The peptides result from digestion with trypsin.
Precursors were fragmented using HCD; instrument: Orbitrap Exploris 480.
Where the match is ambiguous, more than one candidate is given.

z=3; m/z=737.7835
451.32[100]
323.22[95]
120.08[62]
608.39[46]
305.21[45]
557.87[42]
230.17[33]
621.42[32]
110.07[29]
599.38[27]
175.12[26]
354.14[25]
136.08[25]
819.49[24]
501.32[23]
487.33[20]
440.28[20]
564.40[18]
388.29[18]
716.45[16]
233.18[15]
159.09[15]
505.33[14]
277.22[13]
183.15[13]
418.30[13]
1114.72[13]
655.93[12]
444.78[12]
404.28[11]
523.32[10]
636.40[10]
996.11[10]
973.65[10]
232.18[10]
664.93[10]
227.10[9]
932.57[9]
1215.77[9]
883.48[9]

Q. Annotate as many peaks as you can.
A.
m/z 305.21: whole tag
m/z 444.78: b5²⁺
m/z 451.32: y1
m/z 501.32: b6²⁺
m/z 557.87: b7²⁺
m/z 564.40: y2
m/z 599.38: b8-H2O²⁺
m/z 608.39: b8²⁺
m/z 621.42: y3
m/z 655.93: b9-H2O²⁺
m/z 664.93: b9²⁺
m/z 716.45: p-CH4SO³⁺
m/z 819.49: y5-CH4SO
m/z 883.48: y5
m/z 932.57: y6-CH4SO
m/z 1114.72: b7
m/z 1215.77: b8

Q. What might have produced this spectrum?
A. [TMTpro]-RIVSQLLTLM[Oxidation]DGLK[TMTpro]
Confidence in the match: 0.99

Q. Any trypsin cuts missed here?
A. 1 in total, after R1.

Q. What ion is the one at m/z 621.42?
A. m/z 621.42 = y3; the last 3 residues (GLK), charge 1+.

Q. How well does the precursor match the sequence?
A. Taking 737.7845 as the calculated m/z, the error equals -1.4 ppm.

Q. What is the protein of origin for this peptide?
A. Transitional endoplasmic reticulum ATPase (VCP, P55072), residues 323 to 336.